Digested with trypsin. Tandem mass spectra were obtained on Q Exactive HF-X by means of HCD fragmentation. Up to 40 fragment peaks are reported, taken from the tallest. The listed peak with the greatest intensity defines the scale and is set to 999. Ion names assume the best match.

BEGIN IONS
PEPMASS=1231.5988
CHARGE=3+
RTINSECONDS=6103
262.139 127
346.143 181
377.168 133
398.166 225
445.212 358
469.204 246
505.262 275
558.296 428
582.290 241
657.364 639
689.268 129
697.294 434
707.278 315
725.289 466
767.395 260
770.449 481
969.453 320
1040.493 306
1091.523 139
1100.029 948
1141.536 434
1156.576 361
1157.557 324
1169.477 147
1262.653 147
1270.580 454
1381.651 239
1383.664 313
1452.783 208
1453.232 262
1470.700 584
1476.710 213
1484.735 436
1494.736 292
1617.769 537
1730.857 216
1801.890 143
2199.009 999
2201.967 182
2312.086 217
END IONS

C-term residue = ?
Residue: lysine (K).

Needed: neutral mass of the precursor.
From (m/z − 1.00728) × 3 we get 3691.775 Da.

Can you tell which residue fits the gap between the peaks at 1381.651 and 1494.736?
The two peaks differ by 113.085; this matches leucine or isoleucine (L/I), residue mass 113.084.

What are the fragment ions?
y2 at 262.139 | int PTM[Oxidation] at 346.143 | y3 at 377.168 | int PGNE at 398.166 | int PTM[Oxidation]V at 445.212 | int PGNEA at 469.204 | y4 at 505.262 | int PTM[Oxidation]VL at 558.296 | int PGNEAL at 582.290 | int PTM[Oxidation]VLV at 657.364 | a7 at 697.294 | b7-H2O at 707.278 | b7 at 725.289 | y6 at 767.395 | y8 at 969.453 | y9 at 1040.493 | y20-NH3++ at 1091.523 | y20++ at 1100.029 | y10 at 1141.536 | y21++ at 1156.576 | y23++ at 1262.653 | y11 at 1270.580 | b13 at 1381.651 | y12 at 1383.664 | y13 at 1470.700 | b14-H2O at 1476.710 | y27++ at 1484.735 | b14 at 1494.736 | y14 at 1617.769 | y15 at 1730.857 | y16 at 1801.890

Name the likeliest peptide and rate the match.
1. YSGSSGWPTM[Oxidation]VLVLPGNEALFSLETASDYVKDDK (very high)

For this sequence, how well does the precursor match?
The m/z should be 1231.5941 in theory, so the error is +3.8 ppm.

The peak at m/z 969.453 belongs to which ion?
m/z 969.453 is assigned as y8, that is, the last 8 residues (SDYVKDDK), charge 1+.

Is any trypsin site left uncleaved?
Missed cleavage count: 1; located after K31.

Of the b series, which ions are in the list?
b7, b13 and b14.